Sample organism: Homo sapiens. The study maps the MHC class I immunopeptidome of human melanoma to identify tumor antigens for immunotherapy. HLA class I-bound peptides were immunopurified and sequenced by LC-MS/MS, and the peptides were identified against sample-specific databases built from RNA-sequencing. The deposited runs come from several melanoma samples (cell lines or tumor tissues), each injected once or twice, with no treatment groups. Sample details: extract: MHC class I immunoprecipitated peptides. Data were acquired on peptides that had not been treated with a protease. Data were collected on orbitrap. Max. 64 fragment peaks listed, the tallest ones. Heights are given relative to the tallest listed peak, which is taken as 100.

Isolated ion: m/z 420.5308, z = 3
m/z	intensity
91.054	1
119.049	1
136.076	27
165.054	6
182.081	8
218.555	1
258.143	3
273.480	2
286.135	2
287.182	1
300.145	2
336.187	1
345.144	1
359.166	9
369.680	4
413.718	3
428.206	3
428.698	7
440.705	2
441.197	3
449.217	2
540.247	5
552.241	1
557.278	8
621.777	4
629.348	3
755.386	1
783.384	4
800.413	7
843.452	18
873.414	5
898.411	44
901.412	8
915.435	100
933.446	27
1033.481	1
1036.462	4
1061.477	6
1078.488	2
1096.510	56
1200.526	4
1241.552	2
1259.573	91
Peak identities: immonium Y = 136.076, y1 = 182.081, b5++ = 336.187, y2 = 345.144, b3 = 359.166, b7-H2O++ = 449.217, y8++ = 552.241, int. DRRE = 557.278, b6-NH3 = 783.384, b6 = 800.413, b7-NH3 = 898.411, y6 = 901.412, b7 = 915.435, b8-NH3 = 1061.477, b8 = 1078.488, prec = 1259.573
Best hit: RSDRREDYY - secure
PTMs: none
Molecular formula: C52H78N18O19
Monoisotopic mass: 1258.5691 Da
Error: +1.2 ppm
Intensity explained: 65%
Cleavages seen: 6 of 8
Organism: Homo sapiens